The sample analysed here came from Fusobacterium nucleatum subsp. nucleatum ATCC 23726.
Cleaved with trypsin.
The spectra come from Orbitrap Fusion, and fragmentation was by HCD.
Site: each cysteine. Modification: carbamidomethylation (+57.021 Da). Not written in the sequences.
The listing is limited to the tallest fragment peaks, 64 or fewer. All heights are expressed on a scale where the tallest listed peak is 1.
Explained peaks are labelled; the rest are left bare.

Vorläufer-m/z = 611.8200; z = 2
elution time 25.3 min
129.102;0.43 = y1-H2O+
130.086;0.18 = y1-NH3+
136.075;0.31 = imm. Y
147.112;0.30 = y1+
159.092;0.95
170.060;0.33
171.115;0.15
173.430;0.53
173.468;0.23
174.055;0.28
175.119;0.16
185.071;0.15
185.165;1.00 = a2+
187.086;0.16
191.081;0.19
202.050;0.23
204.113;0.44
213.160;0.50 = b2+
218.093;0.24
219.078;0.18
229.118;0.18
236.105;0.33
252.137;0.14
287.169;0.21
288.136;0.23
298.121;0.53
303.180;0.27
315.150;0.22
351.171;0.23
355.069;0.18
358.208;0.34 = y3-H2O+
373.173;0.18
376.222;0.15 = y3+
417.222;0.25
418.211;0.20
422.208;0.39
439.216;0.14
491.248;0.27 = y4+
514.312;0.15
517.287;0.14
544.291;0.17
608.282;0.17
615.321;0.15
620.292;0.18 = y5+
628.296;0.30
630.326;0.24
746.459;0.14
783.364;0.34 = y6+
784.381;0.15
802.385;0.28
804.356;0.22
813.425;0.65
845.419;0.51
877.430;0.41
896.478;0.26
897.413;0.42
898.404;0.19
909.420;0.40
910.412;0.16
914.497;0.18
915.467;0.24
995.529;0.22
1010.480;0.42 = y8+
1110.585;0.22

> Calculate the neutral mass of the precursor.
1221.625 Da = 2 × (m/z − 1.00728).

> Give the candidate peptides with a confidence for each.
LVLNYEDTQK
Posterior probability: 0.99